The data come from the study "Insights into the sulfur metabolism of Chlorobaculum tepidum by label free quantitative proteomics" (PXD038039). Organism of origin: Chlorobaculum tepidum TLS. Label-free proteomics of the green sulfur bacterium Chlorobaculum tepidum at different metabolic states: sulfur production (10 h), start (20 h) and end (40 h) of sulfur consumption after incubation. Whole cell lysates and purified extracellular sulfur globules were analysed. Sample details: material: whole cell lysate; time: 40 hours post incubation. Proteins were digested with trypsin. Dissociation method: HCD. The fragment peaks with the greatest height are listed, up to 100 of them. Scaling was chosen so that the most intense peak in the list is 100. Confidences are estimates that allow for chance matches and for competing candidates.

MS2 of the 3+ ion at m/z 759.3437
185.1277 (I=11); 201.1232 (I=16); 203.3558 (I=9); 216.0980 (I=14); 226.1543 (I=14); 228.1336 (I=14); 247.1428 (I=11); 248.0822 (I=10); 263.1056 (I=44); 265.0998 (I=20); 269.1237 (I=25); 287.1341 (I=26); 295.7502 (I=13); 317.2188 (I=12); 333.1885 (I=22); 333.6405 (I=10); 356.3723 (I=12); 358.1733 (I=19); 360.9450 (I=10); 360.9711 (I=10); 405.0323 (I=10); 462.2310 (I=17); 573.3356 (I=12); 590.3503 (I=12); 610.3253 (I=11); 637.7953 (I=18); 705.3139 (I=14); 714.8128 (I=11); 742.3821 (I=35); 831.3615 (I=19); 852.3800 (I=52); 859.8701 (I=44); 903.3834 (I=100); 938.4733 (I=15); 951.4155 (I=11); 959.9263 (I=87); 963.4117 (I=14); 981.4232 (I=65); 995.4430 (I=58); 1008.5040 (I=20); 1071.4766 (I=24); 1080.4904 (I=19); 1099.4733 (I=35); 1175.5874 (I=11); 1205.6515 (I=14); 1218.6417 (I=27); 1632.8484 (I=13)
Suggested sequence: none found
Measured neutral mass: 2275.009 Da